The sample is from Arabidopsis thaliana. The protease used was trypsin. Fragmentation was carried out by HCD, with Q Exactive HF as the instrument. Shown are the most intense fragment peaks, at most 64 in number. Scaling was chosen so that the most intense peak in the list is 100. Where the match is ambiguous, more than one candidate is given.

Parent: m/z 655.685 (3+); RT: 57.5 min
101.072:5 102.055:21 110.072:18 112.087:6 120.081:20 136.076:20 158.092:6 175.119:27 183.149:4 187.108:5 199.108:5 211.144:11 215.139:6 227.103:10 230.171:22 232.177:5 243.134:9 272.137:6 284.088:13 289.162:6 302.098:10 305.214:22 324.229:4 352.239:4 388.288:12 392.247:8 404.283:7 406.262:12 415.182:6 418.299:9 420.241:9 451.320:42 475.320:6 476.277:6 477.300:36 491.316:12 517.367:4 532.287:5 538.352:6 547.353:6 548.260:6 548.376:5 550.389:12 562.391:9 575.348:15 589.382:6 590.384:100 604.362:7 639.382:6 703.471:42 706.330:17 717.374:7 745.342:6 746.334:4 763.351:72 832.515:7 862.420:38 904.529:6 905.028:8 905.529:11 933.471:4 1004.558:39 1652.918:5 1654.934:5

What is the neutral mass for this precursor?
1964.033 Da, i.e. (m/z − 1.00728) × 3.

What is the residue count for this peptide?
Residues: 16.

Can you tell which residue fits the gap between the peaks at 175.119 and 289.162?
The separation is 114.043, consistent with asparagine (N) at residue mass 114.043.

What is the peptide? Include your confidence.
  [TMTpro]-TAIIEGDVVGGTC[Carbamidomethyl]VNR	0.99

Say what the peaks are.
imm E 102.055, imm R-NH3 112.087, y_1-NH3 158.092, y_1 175.119, internal-IE-CO 215.139, internal-IE 243.134, y_2-NH3 272.137, internal-EGD-H2O 284.088, y_2 289.162, internal-EGD 302.098, whole tag 305.214, b_1 406.262, internal-IEGD 415.182, b_2 477.300, y_4 548.260, a_3 562.391, b_3 590.384, b_4 703.471, y_6 706.330, y_7-H2O 745.342, y_7 763.351, b_5 832.515, y_8 862.420, b_7 1004.558

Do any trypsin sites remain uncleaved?
None present.

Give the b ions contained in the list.
b1, b2, b3, b4, b5 and b7.